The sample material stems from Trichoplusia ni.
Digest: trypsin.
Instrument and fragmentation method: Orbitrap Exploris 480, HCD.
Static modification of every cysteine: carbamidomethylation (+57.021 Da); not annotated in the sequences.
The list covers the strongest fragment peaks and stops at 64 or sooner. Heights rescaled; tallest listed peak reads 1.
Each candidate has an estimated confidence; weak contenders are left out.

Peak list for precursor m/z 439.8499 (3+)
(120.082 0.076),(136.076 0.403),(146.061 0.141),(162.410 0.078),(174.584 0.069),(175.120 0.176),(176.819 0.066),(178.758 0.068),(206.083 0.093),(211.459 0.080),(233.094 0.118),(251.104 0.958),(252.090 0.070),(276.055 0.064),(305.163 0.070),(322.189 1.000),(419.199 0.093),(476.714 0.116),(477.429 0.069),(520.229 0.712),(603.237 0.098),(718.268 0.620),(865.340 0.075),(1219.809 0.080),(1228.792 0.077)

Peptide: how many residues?
Number of residues: 10.

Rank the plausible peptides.
DYSDREDDFR (high, 99%)

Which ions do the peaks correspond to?
y1: 175.120
y2: 322.189
y6(2+): 419.199
y7(2+): 476.714
y8(2+): 520.229
y2-NH3: 305.163
a2: 251.104
Imm-F: 120.082
Imm-Y: 136.076

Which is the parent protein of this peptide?
Protein PRRC2C-like (LOC113493000, A0A7E5VE28), residues 655 to 664.

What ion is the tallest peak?
The peak at m/z 322.189 is the ion y2, which here means the last 2 residues (FR), charge 1+.

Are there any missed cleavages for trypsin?
Cleavage did not occur after R5; the total is 1.